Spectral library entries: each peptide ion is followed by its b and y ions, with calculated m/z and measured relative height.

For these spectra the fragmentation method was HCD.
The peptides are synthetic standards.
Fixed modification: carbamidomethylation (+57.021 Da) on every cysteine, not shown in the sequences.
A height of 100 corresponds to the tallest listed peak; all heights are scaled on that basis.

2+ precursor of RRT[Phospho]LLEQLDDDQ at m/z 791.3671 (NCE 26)
[147.0764]=6 [y1]
[262.1034]=5 [y2]
[313.2095]=6 [b2]
[377.1303]=4 [y3]
[489.2500]=7 [b7++]
[492.1573]=6 [y4]
[494.2235]=4 [b3]
[545.7921]=14 [b8++]
[603.3055]=46 [b9++]
[605.2413]=9 [y5]
[607.3076]=9 [b4]
[660.8190]=53 [b10++]
[718.3325]=100 [b11++]
[720.3917]=21 [b5]
[733.2999]=7 [y6]
[849.4342]=19 [b6]
[862.3425]=7 [y7]
[975.4266]=4 [y8]
[977.4928]=9 [b7]
[1088.5106]=6 [y9]
[1090.5769]=6 [b8]
[1205.6038]=4 [b9]
[1320.6307]=3 [b10]
[1435.6577]=4 [b11]

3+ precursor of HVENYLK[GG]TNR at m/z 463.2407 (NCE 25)
[175.1190]=4 [y1]
[237.1346]=10 [b2]
[289.1619]=9 [y2]
[316.6774]=16 [y4++]
[322.1454]=3 [b5++]
[366.1772]=3 [b3]
[373.2194]=11 [y5++]
[378.6874]=2 [b6++]
[390.2096]=63 [y3]
[454.7511]=4 [y6++]
[480.2201]=43 [b4]
[499.7563]=6 [b7++]
[550.2802]=1 [b8++]
[625.8280]=2 [y9++]
[632.3475]=100 [y4]
[643.2834]=82 [b5]
[745.4315]=15 [y5]
[756.3675]=23 [b6]

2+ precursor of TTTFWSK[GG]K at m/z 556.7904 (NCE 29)
[147.1128]=29 [y1]
[203.1026]=40 [b2]
[304.1503]=7 [b3]
[389.2507]=31 [y2]
[405.2189]=13 [y5++]
[476.2827]=59 [y3]
[483.7376]=11 [b7++]
[662.3621]=100 [y4]
[809.4304]=53 [y5]
[910.4781]=68 [y6]

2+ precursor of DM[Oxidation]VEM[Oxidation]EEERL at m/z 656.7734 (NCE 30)
[132.1019]=3 [y1]
[263.0696]=100 [b2]
[288.2030]=10 [y2]
[362.1380]=22 [b3]
[417.2456]=14 [y3]
[476.2080]=2 [y7++]
[491.1806]=5 [b4]
[525.7422]=5 [y8++]
[546.2882]=11 [y4]
[591.2261]=3 [b9++]
[599.2599]=3 [y9++]
[675.3308]=19 [y5]
[822.3662]=31 [y6]
[951.4088]=55 [y7]
[1050.4772]=44 [y8]

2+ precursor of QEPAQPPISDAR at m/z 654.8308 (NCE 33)
[175.1190]=2 [y1]
[246.1561]=26 [y2]
[258.1085]=11 [b2]
[329.6796]=5 [y6++]
[355.1612]=2 [b3]
[361.1830]=1 [y3]
[378.2060]=15 [y7++]
[426.1983]=4 [b4]
[448.2150]=4 [y4]
[526.2802]=12 [y10++]
[554.2569]=3 [b5]
[561.2991]=1 [y5]
[658.3519]=12 [y6]
[755.4046]=100 [y7]
[883.4632]=6 [y8]
[954.5003]=5 [y9]
[1051.5531]=38 [y10]

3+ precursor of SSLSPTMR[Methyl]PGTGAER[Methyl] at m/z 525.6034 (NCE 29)
[175.0713]=8 [b2]
[189.1346]=4 [y1]
[288.1554]=5 [b3]
[375.1874]=5 [b4]
[501.7611]=3 [y9++]
[552.2849]=9 [y10++]
[600.8113]=100 [y11++]
[629.3165]=1 [b13++]
[644.3273]=67 [y12++]
[700.8694]=25 [y13++]
[701.3577]=21 [y7]
[744.3854]=2 [y14++]

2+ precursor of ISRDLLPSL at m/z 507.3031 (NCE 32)
[132.1019]=6 [y1]
[219.1339]=9 [y2]
[316.1867]=44 [y3]
[357.2245]=1 [b3]
[398.2398]=2 [b7++]
[429.2708]=1 [y4]
[472.2514]=6 [b4]
[585.3355]=21 [b5]
[698.4196]=100 [b6]
[813.4828]=1 [y7]
[882.5043]=11 [b8]
[900.5149]=3 [y8]

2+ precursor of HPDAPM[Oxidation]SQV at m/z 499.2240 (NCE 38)
[118.0863]=7 [y1]
[235.1190]=22 [b2]
[246.1448]=3 [y2]
[259.6215]=28 [b5++]
[333.1392]=13 [b6++]
[350.1459]=4 [b3]
[376.6552]=3 [b7++]
[421.1830]=100 [b4]
[518.2358]=7 [b5]
[577.2650]=1 [y5]
[665.2712]=17 [b6]
[752.3032]=4 [b7]
[880.3618]=2 [b8]

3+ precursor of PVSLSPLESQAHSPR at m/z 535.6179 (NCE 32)
[175.1190]=3 [y1]
[197.1284]=29 [b2]
[248.6350]=3 [y4++]
[272.1717]=12 [y2]
[284.1605]=18 [b3]
[359.2037]=24 [y3]
[391.6988]=6 [y7++]
[397.2445]=3 [b4]
[456.2201]=6 [y8++]
[484.2766]=9 [b5]
[496.2627]=21 [y4]
[512.7621]=7 [y9++]
[561.2885]=100 [y10++]
[567.2997]=22 [y5]
[581.3293]=2 [b6]
[604.8046]=57 [y11++]
[661.3466]=6 [y12++]
[694.4134]=3 [b7]
[695.3583]=11 [y6]
[704.8626]=31 [y13++]
[754.3968]=7 [y14++]
[782.3904]=34 [y7]
[823.4560]=1 [b8]
[911.4330]=30 [y8]
[1024.5171]=10 [y9]
[1121.5698]=31 [y10]
[1208.6018]=10 [y11]

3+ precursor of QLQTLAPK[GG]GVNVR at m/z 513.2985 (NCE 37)
[175.1190]=19 [y1]
[242.1499]=9 [b2]
[274.1874]=3 [y2]
[370.2085]=7 [b3]
[388.2303]=10 [y3]
[393.7327]=4 [y6++]
[442.2591]=100 [y7++]
[471.2562]=5 [b4]
[477.7776]=7 [y8++]
[487.2987]=8 [y4]
[544.3202]=86 [y5]
[584.3402]=2 [b5]
[752.4301]=2 [b7]
[786.4581]=29 [y6]
[883.5108]=43 [y7]
[954.5479]=13 [y8]
[1067.6320]=2 [y9]

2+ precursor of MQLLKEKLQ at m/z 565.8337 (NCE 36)
[147.0764]=40 [y1]
[260.1064]=100 [b2]
[260.1605]=15 [y2]
[323.2001]=2 [y5++]
[373.1904]=36 [b3]
[379.7422]=4 [y6++]
[388.2554]=25 [y3]
[436.2842]=5 [y7++]
[486.2745]=4 [b4]
[492.7992]=2 [b8++]
[517.2980]=24 [y4]
[645.3930]=38 [y5]
[743.4120]=6 [b6]
[758.4771]=30 [y6]
[871.5612]=26 [y7]
[984.5911]=4 [b8]
[999.6197]=3 [y8]

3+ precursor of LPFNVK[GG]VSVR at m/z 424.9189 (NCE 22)
[175.1190]=4 [y1]
[211.1441]=6 [b2]
[230.6475]=2 [y4++]
[274.1874]=5 [y2]
[351.7165]=17 [y5++]
[358.2125]=1 [b3]
[361.2194]=53 [y3]
[401.2507]=7 [y6++]
[407.2345]=23 [b6++]
[456.7687]=3 [b7++]
[460.2878]=71 [y4]
[472.2554]=9 [b4]
[500.2847]=1 [b8++]
[531.8063]=19 [y8++]
[571.3239]=21 [b5]
[580.3328]=100 [y9++]
[702.4257]=9 [y5]
[801.4941]=3 [y6]
[813.4617]=5 [b6]
[915.5370]=3 [y7]

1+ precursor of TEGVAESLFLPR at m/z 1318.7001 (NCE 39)
[175.1190]=60 [y1]
[231.0975]=42 [b2]
[272.1717]=96 [y2]
[288.1190]=100 [b3]
[385.2558]=18 [y3]
[387.1874]=28 [b4]
[458.2245]=19 [b5]
[587.2672]=14 [b6]
[732.4403]=38 [y6]

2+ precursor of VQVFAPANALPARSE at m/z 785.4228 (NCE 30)
[228.1343]=88 [b2]
[327.2027]=39 [b3]
[462.2307]=2 [y4]
[474.2711]=5 [b4]
[513.2723]=12 [y10++]
[545.3082]=6 [b5]
[548.7909]=7 [y11++]
[559.2834]=22 [y5]
[622.3251]=2 [y12++]
[671.8593]=1 [y13++]
[672.3675]=6 [y6]
[743.4046]=6 [y7]
[857.4476]=6 [y8]
[898.4781]=2 [b9]
[928.4847]=7 [y9]
[1025.5375]=100 [y10]
[1096.5746]=39 [y11]
[1243.6429]=36 [y12]
[1342.7114]=23 [y13]